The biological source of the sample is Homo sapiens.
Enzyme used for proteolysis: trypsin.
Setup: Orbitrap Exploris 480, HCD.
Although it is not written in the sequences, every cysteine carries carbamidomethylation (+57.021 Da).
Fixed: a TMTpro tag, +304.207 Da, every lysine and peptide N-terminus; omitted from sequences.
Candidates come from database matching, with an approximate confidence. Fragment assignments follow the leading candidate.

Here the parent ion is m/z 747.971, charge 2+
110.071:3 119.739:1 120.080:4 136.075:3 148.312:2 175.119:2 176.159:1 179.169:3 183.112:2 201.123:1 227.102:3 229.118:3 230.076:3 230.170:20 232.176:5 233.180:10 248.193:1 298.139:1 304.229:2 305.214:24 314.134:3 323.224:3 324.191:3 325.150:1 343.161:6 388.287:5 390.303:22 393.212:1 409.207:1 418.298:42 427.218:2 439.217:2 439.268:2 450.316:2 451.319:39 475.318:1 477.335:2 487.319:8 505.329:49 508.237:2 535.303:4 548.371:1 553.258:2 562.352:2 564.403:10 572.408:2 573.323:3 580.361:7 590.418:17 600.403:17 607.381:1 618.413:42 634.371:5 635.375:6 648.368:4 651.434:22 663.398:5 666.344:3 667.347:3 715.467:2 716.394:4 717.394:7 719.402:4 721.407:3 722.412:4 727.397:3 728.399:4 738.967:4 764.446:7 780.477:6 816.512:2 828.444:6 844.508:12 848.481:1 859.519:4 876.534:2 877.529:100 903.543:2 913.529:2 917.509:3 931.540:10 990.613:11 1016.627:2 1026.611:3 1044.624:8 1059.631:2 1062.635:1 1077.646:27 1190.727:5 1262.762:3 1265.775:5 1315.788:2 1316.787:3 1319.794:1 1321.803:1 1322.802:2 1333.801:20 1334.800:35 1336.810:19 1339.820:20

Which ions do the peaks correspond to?
y1+: 451.319
y2+: 564.403
y3+: 651.434
y4+: 780.477
y5+: 877.529
y5++: 439.268
y6+: 990.613
y7+: 1077.646
b1+: 418.298
b2+: 505.329
b3+: 618.413
b4+: 715.467
b5+: 844.508
b6+: 931.540
b7+: 1044.624
y5-H2O+: 859.519
y7-H2O+: 1059.631
b2-H2O+: 487.319
b3-H2O+: 600.403
b6-H2O+: 913.529
b7-H2O+: 1026.611
a1+: 390.303
a2+: 477.335
a3+: 590.418
a5+: 816.512
a6+: 903.543
a7+: 1016.627
precursor-H2O++: 738.967
internal SL-H2O: 183.112
internal SL: 201.123
internal PE: 227.102
internal PES: 314.134
internal SLPE: 427.218
cleaved tag: 305.214

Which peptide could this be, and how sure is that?
ISLPESLK
ID confidence: confident, 98%
Runners-up: none found

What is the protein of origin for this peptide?
Complement C3 (C3, P01024), residues 282 to 289 (not unique: other genes encoding it, 1).

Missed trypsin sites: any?
The peptide contains none.